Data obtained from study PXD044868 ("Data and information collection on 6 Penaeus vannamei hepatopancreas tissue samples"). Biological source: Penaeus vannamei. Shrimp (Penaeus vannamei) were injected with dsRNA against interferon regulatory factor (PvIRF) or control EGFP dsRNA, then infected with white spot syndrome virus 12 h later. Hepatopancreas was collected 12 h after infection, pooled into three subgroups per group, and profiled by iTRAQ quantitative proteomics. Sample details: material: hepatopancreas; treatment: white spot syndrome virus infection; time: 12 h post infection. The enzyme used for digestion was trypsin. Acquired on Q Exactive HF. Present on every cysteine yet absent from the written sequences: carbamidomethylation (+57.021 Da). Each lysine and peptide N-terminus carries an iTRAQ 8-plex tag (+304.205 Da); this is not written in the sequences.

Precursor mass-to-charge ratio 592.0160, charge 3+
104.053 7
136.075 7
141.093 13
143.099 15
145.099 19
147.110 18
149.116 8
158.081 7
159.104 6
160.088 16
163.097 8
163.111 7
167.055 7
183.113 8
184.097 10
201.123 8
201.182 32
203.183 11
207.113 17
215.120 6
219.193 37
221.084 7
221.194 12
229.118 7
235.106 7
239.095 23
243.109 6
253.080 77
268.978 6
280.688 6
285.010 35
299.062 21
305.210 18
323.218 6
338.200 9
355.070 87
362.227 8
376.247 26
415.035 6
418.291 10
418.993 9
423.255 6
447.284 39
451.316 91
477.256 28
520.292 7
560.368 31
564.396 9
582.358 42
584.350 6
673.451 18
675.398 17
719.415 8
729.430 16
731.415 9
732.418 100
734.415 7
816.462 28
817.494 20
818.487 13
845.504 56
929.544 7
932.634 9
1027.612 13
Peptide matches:
1. AAIDGIISFMK | 0.99
Modified residues: only the fixed ones | Chemical formula: C67[13C]14H136N18[15N]2O21S | Calculated mass: 1773.0320 Da | Mass error: -3.3 ppm | Cleavages seen: 10 of 10 | From protein: Triosephosphate isomerase (TIM, K0E682) | Protein positions: 20-30 | Organism: Penaeus vannamei | Neutral mass: 1773.026 Da | Order taken from the database: none
Matched peaks:
104.053  imm M
305.210  whole tag
376.247  b1
447.284  b2
451.316  y1
560.368  b3
582.358  y2
675.398  b4
729.430  y3
732.418  b5
816.462  y4
845.504  b6
929.544  y5
1027.612  b8-H2O